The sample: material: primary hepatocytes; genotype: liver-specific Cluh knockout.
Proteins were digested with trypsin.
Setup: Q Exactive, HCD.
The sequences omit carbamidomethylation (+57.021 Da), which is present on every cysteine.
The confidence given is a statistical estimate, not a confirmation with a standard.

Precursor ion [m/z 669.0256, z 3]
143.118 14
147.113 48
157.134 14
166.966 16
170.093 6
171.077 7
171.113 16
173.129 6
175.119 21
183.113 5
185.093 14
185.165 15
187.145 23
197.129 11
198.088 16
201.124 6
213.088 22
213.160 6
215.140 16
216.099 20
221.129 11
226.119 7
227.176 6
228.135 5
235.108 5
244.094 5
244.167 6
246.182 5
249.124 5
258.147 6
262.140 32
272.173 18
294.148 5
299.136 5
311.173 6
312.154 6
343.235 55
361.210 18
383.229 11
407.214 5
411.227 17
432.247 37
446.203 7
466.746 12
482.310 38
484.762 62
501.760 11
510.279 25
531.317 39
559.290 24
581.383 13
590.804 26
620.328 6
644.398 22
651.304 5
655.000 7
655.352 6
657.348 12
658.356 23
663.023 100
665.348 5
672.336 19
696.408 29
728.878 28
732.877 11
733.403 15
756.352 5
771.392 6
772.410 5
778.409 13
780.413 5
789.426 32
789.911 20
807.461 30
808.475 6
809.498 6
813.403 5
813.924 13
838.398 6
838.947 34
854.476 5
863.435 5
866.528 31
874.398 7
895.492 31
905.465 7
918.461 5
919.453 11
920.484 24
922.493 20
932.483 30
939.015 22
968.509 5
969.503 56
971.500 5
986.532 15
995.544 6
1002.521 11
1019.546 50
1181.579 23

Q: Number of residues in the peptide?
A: Residue count: 18.

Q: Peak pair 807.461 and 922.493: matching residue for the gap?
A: Peak-to-peak difference 115.032; matches aspartate (D), residue mass 115.027.

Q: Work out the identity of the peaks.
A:
mz,ion
147.113,y1 +K
262.140,y2 +D
361.210,y3 +V
432.247,y4 +A
531.317,y5 +V
644.398,y6 +L
807.461,y7 +Y
922.493,y8 +D
1019.546,y9 +P
510.279,y9^2
732.877,y13^2
789.426,y14^2 +L
838.947,y15^2 +V
895.492,y16^2 +I
939.015,y17^2 +S
216.099,b2 +QS
986.532,b9
905.465,y8-NH3
1002.521,y9-NH3
501.760,y9-NH3^2
780.413,y14-H2O^2
198.088,b2-H2O
311.173,b3-H2O
312.154,b3-NH3
411.227,b4-NH3
854.476,b8-NH3
968.509,b9-H2O
969.503,b9-NH3
484.762,b9-H2O^2
1181.579,b11-NH3
590.804,b11-H2O^2
672.336,b12-H2O^2
728.878,b13-H2O^2
778.409,b14-H2O^2
813.924,b15-H2O^2
663.023,parent-H2O^3
143.118,int(VA-CO)
171.113,int(VA)
173.129,int(SI-CO)
183.113,int(SI-H2O)
185.093,int(DP-CO)
185.165,int(IV-CO)
201.124,int(SI)
213.088,int(DP)
213.160,int(IV)
446.203,int(RSSD)

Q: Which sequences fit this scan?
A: QSIVLRSSDPDYLVAVDK (0.99)